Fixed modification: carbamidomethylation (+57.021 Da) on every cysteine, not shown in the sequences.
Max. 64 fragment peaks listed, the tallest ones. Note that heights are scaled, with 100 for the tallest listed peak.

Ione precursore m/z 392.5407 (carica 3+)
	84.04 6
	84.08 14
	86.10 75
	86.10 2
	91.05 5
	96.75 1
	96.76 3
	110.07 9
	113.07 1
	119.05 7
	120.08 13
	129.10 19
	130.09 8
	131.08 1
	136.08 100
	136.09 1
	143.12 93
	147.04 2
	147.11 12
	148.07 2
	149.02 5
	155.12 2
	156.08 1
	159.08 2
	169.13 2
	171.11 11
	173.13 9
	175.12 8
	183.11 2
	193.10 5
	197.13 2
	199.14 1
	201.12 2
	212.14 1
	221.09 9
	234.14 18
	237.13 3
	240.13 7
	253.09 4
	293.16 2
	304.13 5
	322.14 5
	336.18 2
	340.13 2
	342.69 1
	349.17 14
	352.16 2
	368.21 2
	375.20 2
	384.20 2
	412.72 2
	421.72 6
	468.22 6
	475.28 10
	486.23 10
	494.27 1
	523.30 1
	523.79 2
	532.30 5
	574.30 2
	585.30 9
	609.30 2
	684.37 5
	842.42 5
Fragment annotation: y(1)+ +K 147.11, y(2)+ +S 234.14, y(3)+ +N(deam) 349.17, y(4)+ +H 486.23, y(5)+ +V 585.30, y(5)++ 293.16, y(6)+ +V 684.37, y(6)++ 342.69, y(8)+ +GT 842.42, y(8)++ 421.72, b(2)+ +GL 171.11, y(1)-H2O+ 129.10, y(1)-NH3+ 130.09, y(4)-H2O+ 468.22, y(7)-H2O++ 384.20, y(8)-H2O++ 412.72, a(2)+ 143.12, int. GT-CO 131.08, int. GT 159.08, int. TV-CO 173.13, int. TV-H2O 183.11, int. YG-CO 193.10, int. TV 201.12, int. YG 221.09, int. VH 237.13, int. HN(deam) 253.09, int. YGT-H2O 304.13, int. YGT 322.14, int. HN(deam)S 340.13, int. VHN(deam) 352.16, K-NH3 immonium 84.08, L/I immonium 86.10, H immonium 110.07, Y immonium 136.08
Candidate: GLYGTVVHN(deam)SK
Posterior probability: 99%
PTMs: deamidation on N9 | Molecular formula: C52H82N14O17 | Monoisotopic mass: 1174.5982 Da | Intensity explained: 82% | Bond coverage: 8 of 10 | Observed mass: 1174.600 Da | Order not fixed by the main ion series: G1-L2, G4-T5

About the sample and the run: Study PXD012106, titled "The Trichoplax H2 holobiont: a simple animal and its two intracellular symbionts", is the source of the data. This sample is of Trichoplax sp. H2 origin. The sample: material: whole animals. The digestion used trypsin. The instrument in this experiment was Q Exactive; ions were fragmented by HCD.